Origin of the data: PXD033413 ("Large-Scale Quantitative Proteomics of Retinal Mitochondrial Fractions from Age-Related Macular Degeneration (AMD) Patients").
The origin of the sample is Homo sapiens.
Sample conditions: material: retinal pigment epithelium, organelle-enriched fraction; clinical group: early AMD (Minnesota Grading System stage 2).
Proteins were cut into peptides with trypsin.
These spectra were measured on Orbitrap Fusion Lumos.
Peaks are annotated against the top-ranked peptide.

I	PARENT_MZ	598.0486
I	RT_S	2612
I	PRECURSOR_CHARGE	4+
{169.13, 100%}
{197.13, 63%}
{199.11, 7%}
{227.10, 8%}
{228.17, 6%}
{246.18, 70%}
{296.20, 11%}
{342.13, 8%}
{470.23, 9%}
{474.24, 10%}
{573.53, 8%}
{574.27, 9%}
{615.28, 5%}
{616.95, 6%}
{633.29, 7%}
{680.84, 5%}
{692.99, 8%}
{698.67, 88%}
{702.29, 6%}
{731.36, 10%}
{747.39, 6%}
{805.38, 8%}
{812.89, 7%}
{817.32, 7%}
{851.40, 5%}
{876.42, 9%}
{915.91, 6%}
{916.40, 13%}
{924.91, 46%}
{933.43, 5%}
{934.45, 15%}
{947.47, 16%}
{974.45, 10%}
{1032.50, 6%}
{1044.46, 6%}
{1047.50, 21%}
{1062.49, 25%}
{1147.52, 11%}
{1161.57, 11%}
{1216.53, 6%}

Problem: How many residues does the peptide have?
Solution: The peptide is 21 residues long.

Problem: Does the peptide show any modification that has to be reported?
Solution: No reportable modification.

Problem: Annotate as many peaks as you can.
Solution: [(169.13, "a2"), (197.13, "b2"), (199.11, "int. PE-CO"), (227.10, "int. PE"), (228.17, "y2-H2O"), (246.18, "y2"), (296.20, "b3"), (342.13, "int. PED"), (470.23, "int. PEDK"), (474.24, "y8 2+"), (633.29, "int. PEDKY"), (680.84, "y12 2+"), (698.67, "y18 3+"), (731.36, "y13 2+"), (747.39, "y6"), (812.89, "y14 2+"), (876.42, "y7"), (934.45, "y16 2+"), (947.47, "y8"), (1047.50, "y18 2+"), (1062.49, "y9"), (1161.57, "y10")]

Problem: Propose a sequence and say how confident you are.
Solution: VPVPEDKYTAQVDAEEKEDVK
Match probability: 0.99
Other contenders: none found